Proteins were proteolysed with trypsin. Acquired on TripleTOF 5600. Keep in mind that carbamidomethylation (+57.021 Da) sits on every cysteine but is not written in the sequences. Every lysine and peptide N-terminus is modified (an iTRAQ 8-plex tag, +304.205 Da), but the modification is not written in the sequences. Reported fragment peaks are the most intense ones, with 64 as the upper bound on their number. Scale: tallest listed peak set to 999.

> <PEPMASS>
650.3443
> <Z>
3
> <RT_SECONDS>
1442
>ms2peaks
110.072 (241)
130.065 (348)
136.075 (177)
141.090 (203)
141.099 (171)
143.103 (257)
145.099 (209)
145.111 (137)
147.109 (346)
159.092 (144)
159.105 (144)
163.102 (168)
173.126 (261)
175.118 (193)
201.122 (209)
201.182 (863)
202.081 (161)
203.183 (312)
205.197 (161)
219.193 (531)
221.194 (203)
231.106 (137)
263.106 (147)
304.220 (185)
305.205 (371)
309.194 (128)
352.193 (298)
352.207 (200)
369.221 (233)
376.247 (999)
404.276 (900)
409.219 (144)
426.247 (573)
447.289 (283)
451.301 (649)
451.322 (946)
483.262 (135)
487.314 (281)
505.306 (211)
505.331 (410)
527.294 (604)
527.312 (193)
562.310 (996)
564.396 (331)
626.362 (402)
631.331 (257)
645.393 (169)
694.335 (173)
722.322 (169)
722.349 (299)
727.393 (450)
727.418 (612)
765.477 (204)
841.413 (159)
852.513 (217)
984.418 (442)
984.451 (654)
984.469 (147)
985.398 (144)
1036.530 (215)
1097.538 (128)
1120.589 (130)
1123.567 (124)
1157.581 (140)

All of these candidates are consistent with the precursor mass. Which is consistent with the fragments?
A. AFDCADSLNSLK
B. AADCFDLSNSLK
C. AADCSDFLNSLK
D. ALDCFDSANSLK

B. Tally of matched b and y ions: 5 for A, 10 for B, 7 for C and 4 for D.

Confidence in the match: almost certain, 99%
Ions assigned: 376.25: b1; 562.31: b3; 451.32: y1; 984.45: b6; 564.40: y2; 722.35: b4; 447.29: b2; 852.51: y5; 765.48: y4; 1097.54: b7